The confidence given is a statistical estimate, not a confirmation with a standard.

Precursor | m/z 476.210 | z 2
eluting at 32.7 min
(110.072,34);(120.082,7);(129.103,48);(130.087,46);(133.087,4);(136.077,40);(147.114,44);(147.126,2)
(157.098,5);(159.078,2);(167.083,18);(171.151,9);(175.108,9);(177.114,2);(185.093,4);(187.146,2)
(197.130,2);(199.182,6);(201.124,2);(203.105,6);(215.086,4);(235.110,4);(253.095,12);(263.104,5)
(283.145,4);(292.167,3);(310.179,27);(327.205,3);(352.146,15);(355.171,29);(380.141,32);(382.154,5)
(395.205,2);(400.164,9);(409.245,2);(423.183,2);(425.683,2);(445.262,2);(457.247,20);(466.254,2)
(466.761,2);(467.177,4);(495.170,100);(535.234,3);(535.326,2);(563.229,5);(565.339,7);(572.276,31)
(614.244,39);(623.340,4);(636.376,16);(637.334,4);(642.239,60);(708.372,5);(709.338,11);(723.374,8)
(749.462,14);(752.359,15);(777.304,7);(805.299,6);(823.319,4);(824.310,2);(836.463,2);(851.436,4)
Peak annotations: 147.114 y1 | 310.179 y2 | 457.247 y3 | 572.276 y4 | 709.338 y5 | 355.171 y5(2+) | 380.141 b3 | 495.170 b4 | 642.239 b5 | 805.299 b6 | 129.103 y1-H2O | 130.087 y1-NH3 | 292.167 y2-H2O | 215.086 a2 | 352.146 a3 | 467.177 a4 | 614.244 a5 | 777.304 a6 | 235.110 int DF-CO | 253.095 int HD | 263.104 int DF | 400.164 int HDF | 563.229 int HDFY | 110.072 H immonium | 120.082 F immonium | 136.077 Y immonium
Putative peptide: (-17.03)-QMHDFYK
ID confidence: high, 99%
Molecular formula: C44H58N10O12S; Calculated monoisotopic mass: 950.3956 Da; Bond coverage: 5 of 6; Protein: Polycomb group RING finger protein 6 (PCGF6, Q9BYE7); Observed mass: 950.405 Da; Order not shown by the fragments: Q1-M2

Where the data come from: Organism: Homo sapiens. For digestion, trypsin was used. Method used for fragmentation: HCD.